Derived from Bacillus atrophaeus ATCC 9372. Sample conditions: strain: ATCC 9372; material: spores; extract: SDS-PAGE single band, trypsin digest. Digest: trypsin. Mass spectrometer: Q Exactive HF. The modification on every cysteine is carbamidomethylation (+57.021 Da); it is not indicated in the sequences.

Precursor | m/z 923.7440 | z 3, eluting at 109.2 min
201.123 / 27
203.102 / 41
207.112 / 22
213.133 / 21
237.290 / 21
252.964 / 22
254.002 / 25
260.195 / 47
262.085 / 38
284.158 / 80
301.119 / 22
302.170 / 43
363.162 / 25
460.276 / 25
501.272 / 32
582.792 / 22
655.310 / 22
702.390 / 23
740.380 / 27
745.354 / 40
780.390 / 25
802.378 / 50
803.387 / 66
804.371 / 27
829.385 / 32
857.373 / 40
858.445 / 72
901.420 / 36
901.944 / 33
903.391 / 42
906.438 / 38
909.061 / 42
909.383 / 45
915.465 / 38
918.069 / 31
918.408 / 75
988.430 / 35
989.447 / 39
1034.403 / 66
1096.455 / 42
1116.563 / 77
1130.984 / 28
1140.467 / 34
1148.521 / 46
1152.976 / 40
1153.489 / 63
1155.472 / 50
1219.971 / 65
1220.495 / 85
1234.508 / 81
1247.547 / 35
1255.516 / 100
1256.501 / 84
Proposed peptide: TTVYICENFACQQPTTDIEEAIK plus a potassium ion in place of a proton (+37.956 Da), site not determined - 40%
Labelled peaks: 203.102 is b2; 260.195 is y2; 284.158 is b3-18; 302.170 is b3; 460.276 is y4; 702.390 is y6; 802.378 is y14^2; 918.069 is precursor-17^3; 918.408 is precursor-17^3 13C; 1096.455 is y18^2; 1116.563 is y10; 1152.976 is y19^2; 1234.508 is y20^2